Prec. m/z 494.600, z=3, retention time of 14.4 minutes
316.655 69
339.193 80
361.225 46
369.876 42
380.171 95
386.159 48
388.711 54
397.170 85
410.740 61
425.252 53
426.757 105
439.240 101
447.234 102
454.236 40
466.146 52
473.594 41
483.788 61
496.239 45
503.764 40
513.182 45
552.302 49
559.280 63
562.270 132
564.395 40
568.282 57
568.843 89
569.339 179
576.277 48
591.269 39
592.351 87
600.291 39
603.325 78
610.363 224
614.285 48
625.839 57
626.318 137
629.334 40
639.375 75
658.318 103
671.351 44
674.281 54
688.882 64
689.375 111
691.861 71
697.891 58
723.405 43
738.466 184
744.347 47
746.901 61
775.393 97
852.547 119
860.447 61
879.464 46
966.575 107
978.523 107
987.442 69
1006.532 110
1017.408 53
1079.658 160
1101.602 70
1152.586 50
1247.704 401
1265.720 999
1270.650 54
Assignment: SEEGLDLKGGHVIK
Certainty: very strong
Molecular formula: C64H108N18O22
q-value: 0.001
Observed mass: 1480.778 Da
Peptide ends: one end was not made by the enzyme
Residues the ladder does not order: D6-L7, G9-H11, V12-K14
Marked peaks: 1265.720 y12; 1247.704 y12-H2O; 610.363 y6; 738.466 y7; 1079.658 y10; 562.270 b11^2+; 689.375 y13-NH3^2+; 966.575 y9; 568.843 y11^2+; 688.882 y13-H2O^2+; 483.788 y9^2+; 697.891 y13^2+; 744.347 b7; 361.225 y7-NH3^2+

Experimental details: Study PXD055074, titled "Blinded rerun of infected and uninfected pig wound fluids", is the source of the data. The sample was prepared from Sus scrofa domesticus. Recorded for this sample: material: wound fluid from dressing; time: 24 hours post infection (day 1); extract: endogenous peptides (30 kDa filtrate). The enzyme used for digestion was trypsin. Source instrument: timsTOF HT.